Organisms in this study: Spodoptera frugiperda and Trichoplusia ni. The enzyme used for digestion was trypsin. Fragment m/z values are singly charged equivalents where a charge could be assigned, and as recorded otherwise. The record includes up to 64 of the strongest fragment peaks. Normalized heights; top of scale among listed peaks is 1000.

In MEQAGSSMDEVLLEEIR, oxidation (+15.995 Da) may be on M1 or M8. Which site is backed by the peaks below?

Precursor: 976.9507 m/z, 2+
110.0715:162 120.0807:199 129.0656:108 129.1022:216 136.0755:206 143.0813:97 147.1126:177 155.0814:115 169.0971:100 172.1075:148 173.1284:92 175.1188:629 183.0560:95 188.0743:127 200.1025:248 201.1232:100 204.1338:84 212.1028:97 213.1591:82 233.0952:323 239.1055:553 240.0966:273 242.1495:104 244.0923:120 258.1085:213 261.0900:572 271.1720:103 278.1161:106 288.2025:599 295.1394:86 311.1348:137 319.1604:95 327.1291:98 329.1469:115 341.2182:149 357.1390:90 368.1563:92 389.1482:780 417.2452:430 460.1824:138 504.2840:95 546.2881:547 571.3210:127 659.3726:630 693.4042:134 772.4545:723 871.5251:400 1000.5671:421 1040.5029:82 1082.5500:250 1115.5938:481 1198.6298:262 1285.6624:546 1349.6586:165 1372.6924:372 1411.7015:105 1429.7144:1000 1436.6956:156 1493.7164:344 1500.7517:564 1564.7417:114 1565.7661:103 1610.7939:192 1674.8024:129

site: M8 | peptide: MEQAGSSM[Oxidation]DEVLLEEIR. Localization to M8 is in line with b2+ at 261.0900, b3+ at 389.1482 and y13+ at 1493.7164; localization to M1 is not.

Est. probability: 0.99
Assigned peaks:
1429.7144: y13-CH4SO+
389.1482: b3+
772.4545: y6+
659.3726: y5+
175.1188: y1+
288.2025: y2+
261.0900: b2+
1500.7517: y14-CH4SO+
546.2881: y4+
1285.6624: y11-CH4SO+
1115.5938: y9+
417.2452: y3+
1000.5671: y8+
871.5251: y7+
1372.6924: y12-CH4SO+
1493.7164: y13+
233.0952: a2+
240.0966: EQ-H2O internal
1198.6298: y10-CH4SO+
200.1025: QA internal
258.1085: EQ internal
1349.6586: y11+
1436.6956: y12+
172.1075: QA-CO internal
460.1824: b4+
311.1348: EQA-H2O internal
1674.8024: y15-H2O+
329.1469: EQA internal
1564.7417: y14+
129.0656: AG internal
213.1591: VL internal